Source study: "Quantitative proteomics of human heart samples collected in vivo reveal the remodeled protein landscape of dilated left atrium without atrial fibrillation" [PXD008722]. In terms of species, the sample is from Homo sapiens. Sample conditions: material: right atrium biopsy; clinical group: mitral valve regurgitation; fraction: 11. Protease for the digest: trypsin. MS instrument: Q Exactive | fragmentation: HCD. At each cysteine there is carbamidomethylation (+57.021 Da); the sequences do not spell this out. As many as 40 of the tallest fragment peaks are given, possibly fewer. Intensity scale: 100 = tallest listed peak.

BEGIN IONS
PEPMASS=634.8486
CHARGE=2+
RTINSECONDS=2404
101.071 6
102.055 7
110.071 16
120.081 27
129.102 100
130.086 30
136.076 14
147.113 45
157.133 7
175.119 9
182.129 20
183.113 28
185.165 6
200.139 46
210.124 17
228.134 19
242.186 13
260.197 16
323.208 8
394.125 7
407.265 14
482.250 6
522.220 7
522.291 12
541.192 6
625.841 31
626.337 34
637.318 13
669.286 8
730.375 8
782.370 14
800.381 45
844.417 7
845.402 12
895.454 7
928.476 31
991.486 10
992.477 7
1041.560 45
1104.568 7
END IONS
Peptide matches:
* QVLKYDDFLK	99%
PTMs: none
Elemental formula: C60H93N13O17
Calculated mass: 1267.6812 Da
Matched intensity: 85%
Protein: Rho GTPase-activating protein 1 (ARHGAP1, Q07960)
Observed mass: 1267.683 Da
Fragment assignments: 147.113 (y1), 260.197 (y2), 407.265 (y3), 522.291 (y4), 637.318 (y5), 800.381 (y6), 928.476 (y7), 1041.560 (y8), 228.134 (b2), 129.102 (y1-H2O), 130.086 (y1-NH3), 242.186 (y2-H2O), 782.370 (y6-H2O), 210.124 (b2-H2O), 323.208 (b3-H2O), 730.375 (b6-NH3), 844.417 (b7-H2O), 845.402 (b7-NH3), 991.486 (b8-H2O), 992.477 (b8-NH3), 1104.568 (b9-H2O), 101.071 (a1), 200.139 (a2), 625.841 (p-H2O^2+), 626.337 (p-NH3^2+), 394.125 (internal YDD), 522.220 (internal KYDD), 541.192 (internal YDDF), 120.081 (imm F), 136.076 (imm Y)